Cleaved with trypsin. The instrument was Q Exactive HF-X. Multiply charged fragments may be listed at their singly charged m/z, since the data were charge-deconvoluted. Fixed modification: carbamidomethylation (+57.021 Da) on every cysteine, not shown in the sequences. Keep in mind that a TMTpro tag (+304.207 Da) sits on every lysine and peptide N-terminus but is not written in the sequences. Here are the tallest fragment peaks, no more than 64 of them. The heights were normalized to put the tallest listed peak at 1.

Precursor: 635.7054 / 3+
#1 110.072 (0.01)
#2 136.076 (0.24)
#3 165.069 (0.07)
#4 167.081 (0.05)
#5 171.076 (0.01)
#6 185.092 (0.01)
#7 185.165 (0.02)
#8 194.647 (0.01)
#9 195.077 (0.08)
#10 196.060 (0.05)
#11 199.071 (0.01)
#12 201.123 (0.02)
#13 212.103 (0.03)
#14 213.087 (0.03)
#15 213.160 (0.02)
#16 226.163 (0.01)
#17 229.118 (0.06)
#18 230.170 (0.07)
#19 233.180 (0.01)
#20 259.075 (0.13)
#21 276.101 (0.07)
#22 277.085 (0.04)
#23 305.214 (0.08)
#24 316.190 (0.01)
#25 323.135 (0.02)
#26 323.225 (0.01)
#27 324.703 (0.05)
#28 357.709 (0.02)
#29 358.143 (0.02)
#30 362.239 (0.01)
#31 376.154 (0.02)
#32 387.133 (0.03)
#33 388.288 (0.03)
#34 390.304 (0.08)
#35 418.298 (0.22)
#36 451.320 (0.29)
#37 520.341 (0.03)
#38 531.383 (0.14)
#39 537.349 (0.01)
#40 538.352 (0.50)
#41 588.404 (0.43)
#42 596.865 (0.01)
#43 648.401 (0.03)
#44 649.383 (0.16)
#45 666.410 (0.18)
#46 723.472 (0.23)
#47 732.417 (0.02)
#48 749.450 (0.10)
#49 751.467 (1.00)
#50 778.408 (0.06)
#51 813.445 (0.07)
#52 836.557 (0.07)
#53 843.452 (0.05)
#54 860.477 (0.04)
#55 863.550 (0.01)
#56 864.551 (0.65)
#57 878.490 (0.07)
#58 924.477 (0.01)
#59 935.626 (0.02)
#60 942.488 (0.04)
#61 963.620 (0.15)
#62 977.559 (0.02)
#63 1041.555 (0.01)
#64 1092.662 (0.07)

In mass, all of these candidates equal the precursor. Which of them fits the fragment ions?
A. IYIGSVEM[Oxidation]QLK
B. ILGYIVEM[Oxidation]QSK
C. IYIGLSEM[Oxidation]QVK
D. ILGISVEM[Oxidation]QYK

ILGYIVEM[Oxidation]QSK, choice B. Series b and y, matched ions: 4 for A, 14 for B, 6 for C and 5 for D.

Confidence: very strong
Assignments: 136.076 -> immonium Y, 185.165 -> int. IV-CO, 201.123 -> int. VE-CO, 213.160 -> int. IV, 226.163 -> y1++, 229.118 -> int. VE, 259.075 -> int. EM[Oxidation]-H2O, 276.101 -> int. M[Oxidation]Q, 277.085 -> int. EM[Oxidation], 305.214 -> cleaved tag, 324.703 -> y3-H2O++, 358.143 -> int. VEM[Oxidation]-H2O, 376.154 -> int. VEM[Oxidation], 390.304 -> a1, 418.298 -> b1, 451.320 -> y1, 520.341 -> y2-H2O, 531.383 -> b2, 538.352 -> y2, 588.404 -> b3, 648.401 -> y3-H2O, 649.383 -> y3-NH3, 666.410 -> y3, 723.472 -> a4, 749.450 -> y4-CH4SO, 751.467 -> b4, 813.445 -> y4, 836.557 -> a5, 864.551 -> b5, 878.490 -> y5-CH4SO, 924.477 -> y5-H2O, 935.626 -> a6, 942.488 -> y5, 963.620 -> b6, 977.559 -> y6-CH4SO, 1041.555 -> y6, 1092.662 -> b7